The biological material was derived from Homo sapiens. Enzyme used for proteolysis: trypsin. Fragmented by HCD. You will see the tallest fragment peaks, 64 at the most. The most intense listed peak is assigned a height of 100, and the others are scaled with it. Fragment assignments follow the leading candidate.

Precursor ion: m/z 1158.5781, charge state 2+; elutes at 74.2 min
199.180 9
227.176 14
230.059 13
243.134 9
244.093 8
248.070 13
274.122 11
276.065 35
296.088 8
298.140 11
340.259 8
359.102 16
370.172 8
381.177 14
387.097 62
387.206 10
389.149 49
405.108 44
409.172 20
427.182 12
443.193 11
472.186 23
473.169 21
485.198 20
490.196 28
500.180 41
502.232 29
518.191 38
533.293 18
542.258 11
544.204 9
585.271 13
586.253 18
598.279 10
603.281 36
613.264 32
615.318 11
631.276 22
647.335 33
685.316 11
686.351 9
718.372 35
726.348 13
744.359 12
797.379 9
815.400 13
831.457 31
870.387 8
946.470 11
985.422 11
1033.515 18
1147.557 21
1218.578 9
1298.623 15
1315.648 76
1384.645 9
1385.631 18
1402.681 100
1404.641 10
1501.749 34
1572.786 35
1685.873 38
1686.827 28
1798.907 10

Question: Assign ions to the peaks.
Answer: 533.293 (y5); 647.335 (y6); 718.372 (y7); 831.457 (y8); 1033.515 (y10); 1147.557 (y11); 1315.648 (y13); 1402.681 (y14); 1501.749 (y15); 1572.786 (y16); 1685.873 (y17); 405.108 (b3); 518.191 (b4); 631.276 (b5); 744.359 (b6); 815.400 (b7); 1298.623 (y13-NH3); 387.097 (b3-H2O); 500.180 (b4-H2O); 613.264 (b5-H2O); 726.348 (b6-H2O); 797.379 (b7-H2O); 490.196 (a4); 603.281 (a5); 199.180 (internal-LI-CO); 227.176 (internal-LI); 248.070 (internal-N(deam)C(cam)-CO); 274.122 (internal-C(cam)L); 276.065 (internal-N(deam)C(cam)); 340.259 (internal-LIL); 370.172 (internal-SPAN); 387.206 (internal-C(cam)LI); 389.149 (internal-N(deam)C(cam)L); 485.198 (internal-PANSD); 502.232 (internal-N(deam)C(cam)LI); 598.279 (internal-PANSDL)

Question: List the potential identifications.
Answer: EN(deam)C(cam)LILAVSPANSDLANSDALK (secure)

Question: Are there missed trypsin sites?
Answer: Missed sites: 0.

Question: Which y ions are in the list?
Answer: y5, y6, y7, y8, y10, y11, y13, y14, y15, y16 and y17.